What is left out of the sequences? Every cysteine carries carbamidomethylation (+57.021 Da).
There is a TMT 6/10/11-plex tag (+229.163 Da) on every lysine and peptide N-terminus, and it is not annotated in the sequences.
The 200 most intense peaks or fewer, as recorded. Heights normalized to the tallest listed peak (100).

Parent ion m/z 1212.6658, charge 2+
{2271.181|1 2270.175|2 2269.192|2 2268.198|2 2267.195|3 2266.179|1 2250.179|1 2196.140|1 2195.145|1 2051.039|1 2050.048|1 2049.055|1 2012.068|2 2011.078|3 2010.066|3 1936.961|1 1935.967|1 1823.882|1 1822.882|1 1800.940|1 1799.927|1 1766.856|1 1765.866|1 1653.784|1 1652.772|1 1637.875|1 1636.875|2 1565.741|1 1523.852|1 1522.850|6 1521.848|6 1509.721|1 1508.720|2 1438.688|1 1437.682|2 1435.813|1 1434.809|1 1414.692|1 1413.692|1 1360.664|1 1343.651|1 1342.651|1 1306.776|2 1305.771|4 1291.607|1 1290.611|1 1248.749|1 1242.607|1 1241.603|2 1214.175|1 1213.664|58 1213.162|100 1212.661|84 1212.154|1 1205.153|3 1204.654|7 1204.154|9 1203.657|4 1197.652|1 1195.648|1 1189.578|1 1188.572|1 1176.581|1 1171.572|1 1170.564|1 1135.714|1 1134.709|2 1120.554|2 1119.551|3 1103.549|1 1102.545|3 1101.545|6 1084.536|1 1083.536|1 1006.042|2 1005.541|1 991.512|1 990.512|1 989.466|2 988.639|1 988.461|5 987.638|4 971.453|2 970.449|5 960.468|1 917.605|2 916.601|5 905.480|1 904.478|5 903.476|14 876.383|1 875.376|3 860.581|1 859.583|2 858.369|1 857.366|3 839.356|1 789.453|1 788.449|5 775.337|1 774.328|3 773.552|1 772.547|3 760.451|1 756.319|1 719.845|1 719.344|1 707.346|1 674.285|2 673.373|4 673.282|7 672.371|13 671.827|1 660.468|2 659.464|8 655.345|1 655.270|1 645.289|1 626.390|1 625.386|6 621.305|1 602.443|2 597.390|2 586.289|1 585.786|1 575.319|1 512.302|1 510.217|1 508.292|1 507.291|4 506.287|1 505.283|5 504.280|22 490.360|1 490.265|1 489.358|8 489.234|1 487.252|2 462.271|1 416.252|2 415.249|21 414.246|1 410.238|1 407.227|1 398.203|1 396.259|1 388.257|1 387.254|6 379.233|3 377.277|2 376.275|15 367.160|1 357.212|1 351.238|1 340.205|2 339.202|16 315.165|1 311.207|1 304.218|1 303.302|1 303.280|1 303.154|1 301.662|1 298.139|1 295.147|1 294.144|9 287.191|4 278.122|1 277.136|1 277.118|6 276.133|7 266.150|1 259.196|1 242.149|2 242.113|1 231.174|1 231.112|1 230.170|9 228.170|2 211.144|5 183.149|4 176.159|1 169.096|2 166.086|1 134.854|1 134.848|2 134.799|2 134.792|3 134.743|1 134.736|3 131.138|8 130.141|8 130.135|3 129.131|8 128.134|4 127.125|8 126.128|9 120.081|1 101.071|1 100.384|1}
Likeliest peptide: GQPLYDSEGNFAGSLGLLK
Chance of being right: 0.99
Modifications: only the fixed ones
Molecular formula: C104[13C]8H176N24[15N]2O33
Precursor error: +2.8 ppm
Matched intensity: 76%
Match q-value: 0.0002
Order taken from the database: none
Ion assignments:
m/z 101.071: immonium Q
m/z 120.081: immonium F
m/z 126.128: reporter ion
m/z 127.125: reporter ion
m/z 128.134: reporter ion
m/z 129.131: reporter ion
m/z 130.135: reporter ion
m/z 130.141: reporter ion
m/z 131.138: reporter ion
m/z 183.149: PL-CO internal
m/z 211.144: PL internal
m/z 230.170: intact tag
m/z 231.174: intact tag iso1
m/z 259.196: a1+
m/z 276.133: FAG internal
m/z 277.136: FAG internal iso1
m/z 287.191: b1+
m/z 315.165: GSLG internal
m/z 339.202: QPL internal
m/z 340.205: QPL internal iso1
m/z 376.275: y1+
m/z 377.277: y1+ iso1
m/z 387.254: a2+
m/z 388.257: a2+ iso1
m/z 415.249: b2+
m/z 416.252: b2+ iso1
m/z 489.234: PLYD internal
m/z 489.358: y2+
m/z 490.360: y2+ iso1
m/z 512.302: b3+
m/z 597.390: a4+
m/z 602.443: y3+
m/z 625.386: b4+
m/z 626.390: b4+ iso1
m/z 659.464: y4+
m/z 660.468: y4+ iso1
m/z 760.451: a5+
m/z 772.547: y5+
m/z 773.552: y5+ iso1
m/z 788.449: b5+
m/z 789.453: b5+ iso1
m/z 859.583: y6+
m/z 860.581: y6+ iso1
m/z 903.476: b6+
m/z 904.478: b6+ iso1
m/z 905.480: b6+ iso2
m/z 916.601: y7+
m/z 917.605: y7+ iso1
m/z 987.638: y8+
m/z 988.639: y8+ iso1
m/z 990.512: b7+
m/z 991.512: b7+ iso1
m/z 1005.541: y17++
m/z 1006.042: y17++ iso1
m/z 1101.545: b8-H2O+
m/z 1102.545: b8-H2O+ iso1
m/z 1103.549: b8-H2O+ iso2
m/z 1119.551: b8+
m/z 1120.554: b8+ iso1
m/z 1134.709: y9+
m/z 1135.714: y9+ iso1
m/z 1176.581: b9+
m/z 1203.657: precursor-H2O++
m/z 1204.154: precursor-NH3++
m/z 1204.654: precursor-NH3++ iso1
m/z 1205.153: precursor-NH3++ iso2
m/z 1212.661: precursor++
m/z 1213.162: precursor++ iso1
m/z 1213.664: precursor++ iso2
m/z 1214.175: precursor++ iso3
m/z 1248.749: y10+
m/z 1290.611: b10+
m/z 1291.607: b10+ iso1
m/z 1305.771: y11+
m/z 1306.776: y11+ iso1
m/z 1434.809: y12+
m/z 1435.813: y12+ iso1
m/z 1437.682: b11+
m/z 1438.688: b11+ iso1
m/z 1508.720: b12+
m/z 1509.721: b12+ iso1
m/z 1521.848: y13+
m/z 1522.850: y13+ iso1
m/z 1523.852: y13+ iso2
m/z 1565.741: b13+
m/z 1636.875: y14+
m/z 1637.875: y14+ iso1
m/z 1652.772: b14+
m/z 1653.784: b14+ iso1
m/z 1765.866: b15+
m/z 1766.856: b15+ iso1
m/z 1799.927: y15+
m/z 1800.940: y15+ iso1
m/z 1822.882: b16+
m/z 1823.882: b16+ iso1
m/z 1935.967: b17+
m/z 1936.961: b17+ iso1
m/z 2010.066: y17+
m/z 2011.078: y17+ iso1
m/z 2012.068: y17+ iso2
m/z 2049.055: b18+
m/z 2050.048: b18+ iso1
m/z 2051.039: b18+ iso2

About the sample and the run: Taxonomy: Oceanidesulfovibrio marinus. Conditions of this sample: run type: fraction series; strain: CS1; material: cells. Proteolytic enzyme: trypsin. Data were collected with HCD fragmentation on Q Exactive Plus.